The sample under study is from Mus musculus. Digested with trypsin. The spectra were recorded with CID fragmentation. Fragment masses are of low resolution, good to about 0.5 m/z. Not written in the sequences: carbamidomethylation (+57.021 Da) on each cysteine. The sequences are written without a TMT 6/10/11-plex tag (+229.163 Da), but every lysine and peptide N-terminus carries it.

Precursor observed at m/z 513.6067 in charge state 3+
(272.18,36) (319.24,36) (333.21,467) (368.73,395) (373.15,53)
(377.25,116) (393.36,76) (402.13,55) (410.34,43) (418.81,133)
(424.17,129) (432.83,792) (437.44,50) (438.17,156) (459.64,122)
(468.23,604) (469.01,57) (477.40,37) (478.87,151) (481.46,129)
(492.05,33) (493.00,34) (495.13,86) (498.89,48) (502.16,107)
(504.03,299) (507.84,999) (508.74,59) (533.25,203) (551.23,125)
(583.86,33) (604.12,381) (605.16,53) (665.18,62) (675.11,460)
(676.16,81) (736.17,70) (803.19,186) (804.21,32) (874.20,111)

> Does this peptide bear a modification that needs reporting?
Negative.

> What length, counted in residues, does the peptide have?
The peptide has 12 residues.

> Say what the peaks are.
432.83 -> b6^2 | 468.23 -> b7^2 | 333.21 -> b4^2 | 675.11 -> y6 | 368.73 -> b5^2 | 604.12 -> y5 | 504.03 -> b8^2 | 533.25 -> b3-H2O or y4 | 803.19 -> y7 | 438.17 -> b2 | 424.17 -> b6-NH3^2 or b6-H2O^2 | 551.23 -> y10^2 or b3 | 459.64 -> b7-NH3^2 or b7-H2O^2 | 874.20 -> y8 | 676.16 -> y6 isotope | 736.17 -> b5 | 665.18 -> b4 | 402.13 -> y7^2 | 373.15 -> y3 | 605.16 -> y5 isotope | 583.86 -> b9^2 | 804.21 -> y7 isotope

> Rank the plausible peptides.
AHLNAQAACTPR [99%]